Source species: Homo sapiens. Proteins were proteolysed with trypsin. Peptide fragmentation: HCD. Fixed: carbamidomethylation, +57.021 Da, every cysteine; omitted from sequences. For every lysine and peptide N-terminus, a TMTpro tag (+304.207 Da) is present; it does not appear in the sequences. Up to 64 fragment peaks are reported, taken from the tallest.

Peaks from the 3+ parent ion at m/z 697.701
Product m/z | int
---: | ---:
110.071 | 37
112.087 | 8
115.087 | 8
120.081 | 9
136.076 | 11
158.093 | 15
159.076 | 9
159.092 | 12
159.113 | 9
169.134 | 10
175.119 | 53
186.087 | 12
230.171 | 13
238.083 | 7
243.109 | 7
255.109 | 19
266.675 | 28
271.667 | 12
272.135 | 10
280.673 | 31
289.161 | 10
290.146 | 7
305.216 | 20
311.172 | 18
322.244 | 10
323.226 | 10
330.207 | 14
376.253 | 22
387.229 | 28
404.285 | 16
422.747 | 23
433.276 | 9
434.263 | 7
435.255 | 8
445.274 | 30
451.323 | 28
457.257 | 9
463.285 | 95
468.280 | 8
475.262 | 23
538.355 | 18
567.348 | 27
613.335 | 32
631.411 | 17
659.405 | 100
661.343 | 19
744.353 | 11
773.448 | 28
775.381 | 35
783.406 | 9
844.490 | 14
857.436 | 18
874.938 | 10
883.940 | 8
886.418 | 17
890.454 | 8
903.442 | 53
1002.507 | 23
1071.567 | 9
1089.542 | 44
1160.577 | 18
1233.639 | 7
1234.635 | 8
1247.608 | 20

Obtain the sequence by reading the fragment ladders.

For the precursor at m/z 697.701 in charge state 3+, the neutral mass is 2090.081 Da.

y ladder, starting at 19.018 for water plus a proton, read from the C-terminus:
y1 175.119: +156.101 = R
y2 289.161: +114.042 = N
y4 475.262: +186.101 = a gap consistent with S + V
y5 661.343: +186.081 = W
y6 775.381: +114.038 = N
y7 903.442: +128.061 = Q
y8 1002.507: +99.065 = V
y9 1089.542: +87.035 = S
y10 1160.577: +71.035 = A
y11 1247.608: +87.031 = S
The last y ion falls 843.48 short of MH+, which corresponds to a gap of unknown composition

The b ions, taken from the N-terminus, build up from a proton (1.007):
b1 376.253: +375.246 = A with the terminal +304.21
b2 463.285: +87.032 = S
b4 659.405: +196.120 = a gap consistent with P + V
b5 773.448: +114.043 = N
b6 844.490: +71.042 = A

These steps get as far as AS[196.120]NASASVQNW[186.101]NR, leaving the gaps open.

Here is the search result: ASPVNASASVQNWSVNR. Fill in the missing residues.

196.120 = PV (calculated 196.121)
186.101 = SV (calculated 186.100)
Whole peptide: calculated 2090.083 Da, measured 2090.081.

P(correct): 99%
Matched peaks:
y1+: 175.119
y2+: 289.161
y4+: 475.262
y5+: 661.343
y6+: 775.381
y7+: 903.442
y8+: 1002.507
y9+: 1089.542
y10+: 1160.577
y11+: 1247.608
b1+: 376.253
b2+: 463.285
b4+: 659.405
b5+: 773.448
b6+: 844.490
y1-NH3+: 158.093
y2-NH3+: 272.135
y4-H2O+: 457.257
y7-NH3+: 886.418
b2-H2O+: 445.274
b9-H2O+: 1071.567
a4+: 631.411
internal-AS: 159.076
internal-NA: 186.087
internal-QN: 243.109
internal-PVN: 311.172
Imm-R-NH3: 112.087
Imm-W: 159.092
cleaved tag: 305.216